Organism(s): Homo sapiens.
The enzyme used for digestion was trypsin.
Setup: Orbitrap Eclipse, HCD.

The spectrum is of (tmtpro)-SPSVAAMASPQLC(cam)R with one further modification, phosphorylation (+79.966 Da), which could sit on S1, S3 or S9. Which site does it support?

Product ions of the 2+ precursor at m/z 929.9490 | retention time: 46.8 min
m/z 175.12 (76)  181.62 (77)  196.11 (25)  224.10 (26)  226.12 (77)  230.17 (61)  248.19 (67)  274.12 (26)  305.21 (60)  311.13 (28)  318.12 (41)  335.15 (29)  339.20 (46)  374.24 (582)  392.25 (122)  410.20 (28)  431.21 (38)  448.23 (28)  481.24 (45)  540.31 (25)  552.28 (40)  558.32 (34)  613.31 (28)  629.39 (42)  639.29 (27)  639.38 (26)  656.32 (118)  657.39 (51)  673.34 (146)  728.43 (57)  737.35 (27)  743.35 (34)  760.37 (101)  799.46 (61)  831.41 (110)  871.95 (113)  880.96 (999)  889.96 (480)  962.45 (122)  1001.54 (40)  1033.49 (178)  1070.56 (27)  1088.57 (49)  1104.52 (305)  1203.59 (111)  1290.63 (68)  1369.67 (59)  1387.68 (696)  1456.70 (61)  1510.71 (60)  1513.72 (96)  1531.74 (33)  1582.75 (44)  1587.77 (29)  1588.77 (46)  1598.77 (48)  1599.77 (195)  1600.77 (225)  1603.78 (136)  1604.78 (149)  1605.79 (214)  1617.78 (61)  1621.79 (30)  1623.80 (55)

Evidence: y12+ at 1290.63 and y13+ at 1387.68. Fits S1. Does not fit S3. The ions y9+ at 1033.49, y10+ at 1104.52 and y13+ at 1387.68 fit S1 and not S9. Site assignment: S1 ((tmtpro)-S(ph)PSVAAMASPQLC(cam)R).

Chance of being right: 0.99
Ions assigned: 175.12 is y1+, 335.15 is y2+, 448.23 is y3+, 673.34 is y5+, 760.37 is y6+, 831.41 is y7+, 962.45 is y8+, 1033.49 is y9+, 1104.52 is y10+, 1203.59 is y11+, 1290.63 is y12+, 1387.68 is y13+, 318.12 is y2-NH3+, 431.21 is y3-NH3+, 656.32 is y5-NH3+, 743.35 is y6-NH3+, 1369.67 is y13-H2O+, 558.32 is b3-H3PO4+, 657.39 is b4-H3PO4+, 737.35 is b4-H2O+, 728.43 is b5-H3PO4+, 799.46 is b6-H3PO4+, 1001.54 is b8-H3PO4+, 1088.57 is b9-H3PO4+, 880.96 is precursor-H3PO4++, 226.12 is int. PQ, 274.12 is int. LC(cam), 339.20 is int. PQL, 305.21 is tag ion